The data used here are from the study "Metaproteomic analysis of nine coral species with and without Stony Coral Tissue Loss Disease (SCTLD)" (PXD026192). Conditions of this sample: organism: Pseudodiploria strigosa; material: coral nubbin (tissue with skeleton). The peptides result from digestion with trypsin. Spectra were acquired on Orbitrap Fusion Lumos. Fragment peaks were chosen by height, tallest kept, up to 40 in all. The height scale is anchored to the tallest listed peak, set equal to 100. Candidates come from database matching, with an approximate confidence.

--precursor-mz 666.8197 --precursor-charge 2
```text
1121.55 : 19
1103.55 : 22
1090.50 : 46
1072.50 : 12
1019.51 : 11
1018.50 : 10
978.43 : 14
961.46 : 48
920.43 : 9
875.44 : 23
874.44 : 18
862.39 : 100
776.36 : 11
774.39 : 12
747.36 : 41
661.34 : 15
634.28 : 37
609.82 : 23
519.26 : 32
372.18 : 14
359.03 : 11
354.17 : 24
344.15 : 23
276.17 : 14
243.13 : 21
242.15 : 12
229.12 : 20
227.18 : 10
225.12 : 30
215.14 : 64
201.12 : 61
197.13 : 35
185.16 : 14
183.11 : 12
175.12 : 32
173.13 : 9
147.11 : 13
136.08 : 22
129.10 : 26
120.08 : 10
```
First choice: ELEVDLDNETR
Confidence in the match: secure, 99%
Formula: C54H89N15O24
Error: +3.3 ppm
Matched intensity: 63%
Measured neutral mass: 1331.625 Da
Order not fixed by the main ion series: E1-L2, N8-E9
Peak annotations: [(175.12, "y1"), (201.12, "int. EV-CO"), (215.14, "a2"), (225.12, "b2-H2O"), (229.12, "int. EV"), (243.13, "b2"), (276.17, "y2"), (344.15, "int. EVD"), (354.17, "b3-H2O"), (372.18, "b3"), (519.26, "y4"), (634.28, "y5"), (747.36, "y6"), (862.39, "y7"), (961.46, "y8"), (1072.50, "y9-H2O"), (1090.50, "y9")]